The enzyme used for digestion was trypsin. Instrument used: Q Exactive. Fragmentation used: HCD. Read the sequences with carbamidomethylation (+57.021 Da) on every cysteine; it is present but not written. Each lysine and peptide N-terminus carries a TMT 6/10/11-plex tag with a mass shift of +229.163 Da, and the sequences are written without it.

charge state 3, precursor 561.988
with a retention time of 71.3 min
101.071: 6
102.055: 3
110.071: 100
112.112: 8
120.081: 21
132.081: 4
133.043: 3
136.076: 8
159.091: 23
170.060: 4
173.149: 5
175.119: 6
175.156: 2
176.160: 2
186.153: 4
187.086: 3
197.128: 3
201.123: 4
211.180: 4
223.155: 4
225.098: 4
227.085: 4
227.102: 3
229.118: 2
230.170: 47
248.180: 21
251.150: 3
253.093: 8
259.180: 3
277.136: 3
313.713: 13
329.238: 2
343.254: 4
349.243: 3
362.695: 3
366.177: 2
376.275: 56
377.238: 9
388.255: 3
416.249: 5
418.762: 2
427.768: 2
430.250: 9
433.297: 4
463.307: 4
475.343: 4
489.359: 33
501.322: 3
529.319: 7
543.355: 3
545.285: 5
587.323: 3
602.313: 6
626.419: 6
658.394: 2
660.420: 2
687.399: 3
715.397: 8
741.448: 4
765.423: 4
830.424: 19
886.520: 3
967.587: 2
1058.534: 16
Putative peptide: WEGLDLDHLK (confidence 0.99)
Molecular formula: C72[13C]8H124N16[15N]2O21
Theoretical neutral mass: 1682.9398 Da
Matched intensity: 66%
Bonds covered: 8 of 9
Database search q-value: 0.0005
Precursor neutral mass: 1682.942 Da
Residues the ladder does not order: E2-G3
Matched peaks: 102.06 (imm. E) | 110.07 (imm. H) | 159.09 (imm. W) | 201.12 (int(LD-CO)) | 223.16 (int(HL-CO)) | 225.10 (int(DH-CO)) | 229.12 (int(LD)) | 230.17 (intact tag) | 251.15 (int(HL)) | 253.09 (int(DH)) | 313.71 (y3(2+)) | 366.18 (int(LDH)) | 376.28 (y1) | 388.26 (a1) | 416.25 (b1) | 418.76 (y5-H2O(2+)) | 427.77 (y5(2+)) | 489.36 (y2) | 602.31 (b3) | 626.42 (y3) | 687.40 (a4) | 715.40 (b4) | 741.45 (y4) | 830.42 (b5) | 1058.53 (b7)